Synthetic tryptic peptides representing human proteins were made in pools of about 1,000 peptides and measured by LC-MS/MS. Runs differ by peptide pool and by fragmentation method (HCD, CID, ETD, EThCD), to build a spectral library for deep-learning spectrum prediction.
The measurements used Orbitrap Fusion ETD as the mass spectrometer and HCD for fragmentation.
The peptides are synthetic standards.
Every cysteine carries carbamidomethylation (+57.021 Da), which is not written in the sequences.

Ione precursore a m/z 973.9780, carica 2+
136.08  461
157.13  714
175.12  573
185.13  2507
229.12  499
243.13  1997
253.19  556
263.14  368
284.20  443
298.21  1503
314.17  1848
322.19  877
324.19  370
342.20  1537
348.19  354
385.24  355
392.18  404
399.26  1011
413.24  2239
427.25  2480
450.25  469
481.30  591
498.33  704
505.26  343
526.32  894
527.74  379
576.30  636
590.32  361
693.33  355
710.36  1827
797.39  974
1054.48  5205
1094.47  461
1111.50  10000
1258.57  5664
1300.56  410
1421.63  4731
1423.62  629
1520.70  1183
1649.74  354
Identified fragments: 175.12 [y1]; 322.19 [y2]; 450.25 [y3]; 710.36 [y5]; 797.39 [y6]; 1054.48 [y8]; 527.74 [y8(2+)]; 1111.50 [y9]; 1258.57 [y10]; 1421.63 [y11]; 1520.70 [y12]; 1649.74 [y13]; 185.13 [b2]; 298.21 [b3]; 427.25 [b4]; 526.32 [b5]; 693.33 [y5-NH3]; 1094.47 [y9-NH3]; 157.13 [a2]; 399.26 [a4]; 498.33 [a5]; 229.12 [int EV]; 243.13 [int LE]; 263.14 [int VY]; 314.17 [int ALE]; 324.19 [int LEV-H2O]; 342.20 [int LEV]; 392.18 [int EVY]; 413.24 [int ALEV]; 505.26 [int LEVY]; 136.08 [imm Y]
Top hit: LALEVYFGPCSPYQFR (confident)
PTMs: only the fixed ones; Calculated monoisotopic mass: 1945.9397 Da; Share of listed intensity explained: 92%; Bonds covered: 12 of 15; Order taken from the database: L1-A2, P9-C10, P12-Y13